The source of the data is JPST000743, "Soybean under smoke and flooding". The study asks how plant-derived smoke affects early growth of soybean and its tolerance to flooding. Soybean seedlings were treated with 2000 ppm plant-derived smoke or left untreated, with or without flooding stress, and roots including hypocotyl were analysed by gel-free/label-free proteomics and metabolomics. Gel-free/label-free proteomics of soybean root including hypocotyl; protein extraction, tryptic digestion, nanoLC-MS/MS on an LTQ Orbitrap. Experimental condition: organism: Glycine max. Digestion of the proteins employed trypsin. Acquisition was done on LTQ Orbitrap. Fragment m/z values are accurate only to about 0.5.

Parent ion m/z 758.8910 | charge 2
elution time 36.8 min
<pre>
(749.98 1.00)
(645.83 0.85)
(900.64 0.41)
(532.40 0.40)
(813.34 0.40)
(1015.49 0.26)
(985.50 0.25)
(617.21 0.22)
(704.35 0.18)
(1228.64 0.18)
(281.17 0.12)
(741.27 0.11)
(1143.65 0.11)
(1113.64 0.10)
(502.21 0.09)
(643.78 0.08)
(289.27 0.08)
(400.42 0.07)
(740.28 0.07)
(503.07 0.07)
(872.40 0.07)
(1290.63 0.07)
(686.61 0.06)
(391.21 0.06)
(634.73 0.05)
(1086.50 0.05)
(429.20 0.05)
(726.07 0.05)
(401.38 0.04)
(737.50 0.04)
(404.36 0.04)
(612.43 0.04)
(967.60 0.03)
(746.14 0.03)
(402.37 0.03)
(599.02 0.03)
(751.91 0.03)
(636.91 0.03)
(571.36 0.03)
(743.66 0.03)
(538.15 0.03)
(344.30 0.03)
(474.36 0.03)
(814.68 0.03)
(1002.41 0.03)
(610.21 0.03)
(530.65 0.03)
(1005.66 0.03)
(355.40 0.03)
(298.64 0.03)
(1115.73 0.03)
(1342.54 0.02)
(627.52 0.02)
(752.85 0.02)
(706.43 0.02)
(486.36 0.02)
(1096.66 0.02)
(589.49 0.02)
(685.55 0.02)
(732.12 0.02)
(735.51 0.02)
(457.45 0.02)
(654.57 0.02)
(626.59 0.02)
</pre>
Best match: LIFGADSPAIQDNR - 99%
Modified residues: none
Chemical formula: C66H105N19O22
Calculated monoisotopic mass: 1515.7682 Da
Mass error: -0.5 ppm
Cleavages seen: 11 of 13
Order taken from the database: P8-A9
Peak annotations: 289.27 y(2), 404.36 y(3), 532.40 y(4), 813.34 y(7), 900.64 y(8), 1015.49 y(9), 1086.50 y(10), 1143.65 y(11), 1290.63 y(12), 645.83 y(12)²⁺, 502.21 b(5), 617.21 b(6), 704.35 b(7), 872.40 b(9), 985.50 b(10), 1113.64 b(11), 1228.64 b(12), 1342.54 b(13), 967.60 b(10)-H2O, 1096.66 b(11)-NH3, 474.36 a(5), 589.49 a(6), 749.98 precursor-H2O²⁺